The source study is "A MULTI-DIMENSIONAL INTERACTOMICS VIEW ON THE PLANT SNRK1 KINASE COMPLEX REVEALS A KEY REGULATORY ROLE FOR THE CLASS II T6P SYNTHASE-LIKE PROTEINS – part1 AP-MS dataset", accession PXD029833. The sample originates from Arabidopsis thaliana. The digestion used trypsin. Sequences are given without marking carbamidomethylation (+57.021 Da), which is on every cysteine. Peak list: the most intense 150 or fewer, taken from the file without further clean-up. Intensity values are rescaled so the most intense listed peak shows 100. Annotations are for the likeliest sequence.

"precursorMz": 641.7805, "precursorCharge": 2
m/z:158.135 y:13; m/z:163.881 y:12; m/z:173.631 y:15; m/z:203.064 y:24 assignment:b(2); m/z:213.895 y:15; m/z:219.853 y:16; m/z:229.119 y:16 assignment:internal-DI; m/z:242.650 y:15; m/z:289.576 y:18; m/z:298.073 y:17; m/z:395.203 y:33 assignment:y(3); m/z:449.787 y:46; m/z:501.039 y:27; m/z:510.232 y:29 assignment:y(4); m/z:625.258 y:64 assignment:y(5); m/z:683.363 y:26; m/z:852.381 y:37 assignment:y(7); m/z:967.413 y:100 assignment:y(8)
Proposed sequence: SDIDNLDDGYR
Confidence: almost certain
Bond coverage: 6 of 10 | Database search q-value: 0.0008 | Order taken from the database: S1-D2, N5-L6, G9-R11